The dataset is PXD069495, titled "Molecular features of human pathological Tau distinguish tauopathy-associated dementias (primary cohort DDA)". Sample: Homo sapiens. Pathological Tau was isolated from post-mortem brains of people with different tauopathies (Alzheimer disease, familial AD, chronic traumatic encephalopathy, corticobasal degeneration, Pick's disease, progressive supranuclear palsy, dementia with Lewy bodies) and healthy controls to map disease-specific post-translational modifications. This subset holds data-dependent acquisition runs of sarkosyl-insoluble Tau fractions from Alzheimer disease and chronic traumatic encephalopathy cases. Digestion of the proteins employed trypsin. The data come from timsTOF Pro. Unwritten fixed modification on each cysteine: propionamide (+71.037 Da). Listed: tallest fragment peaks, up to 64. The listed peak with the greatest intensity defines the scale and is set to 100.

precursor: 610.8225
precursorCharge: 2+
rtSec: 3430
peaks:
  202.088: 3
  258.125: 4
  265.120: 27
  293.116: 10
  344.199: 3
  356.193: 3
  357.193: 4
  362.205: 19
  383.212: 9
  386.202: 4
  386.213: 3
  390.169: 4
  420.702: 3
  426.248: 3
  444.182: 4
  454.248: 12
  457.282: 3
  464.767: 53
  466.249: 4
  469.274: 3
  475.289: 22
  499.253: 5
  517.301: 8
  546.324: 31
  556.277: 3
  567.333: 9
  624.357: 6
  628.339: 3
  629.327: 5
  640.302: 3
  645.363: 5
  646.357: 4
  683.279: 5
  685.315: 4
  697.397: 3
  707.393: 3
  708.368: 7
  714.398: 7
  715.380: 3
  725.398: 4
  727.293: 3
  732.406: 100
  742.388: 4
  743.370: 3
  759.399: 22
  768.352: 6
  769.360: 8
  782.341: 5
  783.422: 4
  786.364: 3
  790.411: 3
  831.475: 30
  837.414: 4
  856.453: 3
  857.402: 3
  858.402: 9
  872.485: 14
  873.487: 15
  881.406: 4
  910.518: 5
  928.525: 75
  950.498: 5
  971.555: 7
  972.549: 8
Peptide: YEPVWAIGTGK
Reliability: very high
Alternatives: n/a
PTMs: none
Chemical formula: C58H85N13O16
Calculated mass: 1219.6237 Da
Explained intensity: 66%
Bond coverage: 6 of 10
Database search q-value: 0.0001
From protein: Triosephosphate isomerase (TPI1, P60174)
Residues: 165-175
Protein's organism: Homo sapiens
Measured neutral mass: 1219.630 Da
Order not fixed by the main ion series: Y1-E2, G8-K11
Assigned peaks:
- internal WA, 258.125
- a2, 265.120
- b2, 293.116
- y4-H2O, 344.199
- internal VWA, 357.193
- y4, 362.205
- internal PVW, 383.212
- b3, 390.169
- internal PVWA, 454.248
- y5-H2O, 457.282
- y9^2, 464.767
- y5, 475.289
- y6, 546.324
- internal PVWAI, 567.333
- internal PVWAIG, 624.357
- y7-H2O, 714.398
- y7-NH3, 715.380
- y7, 732.406
- y8, 831.475
- y9-H2O, 910.518
- y9, 928.525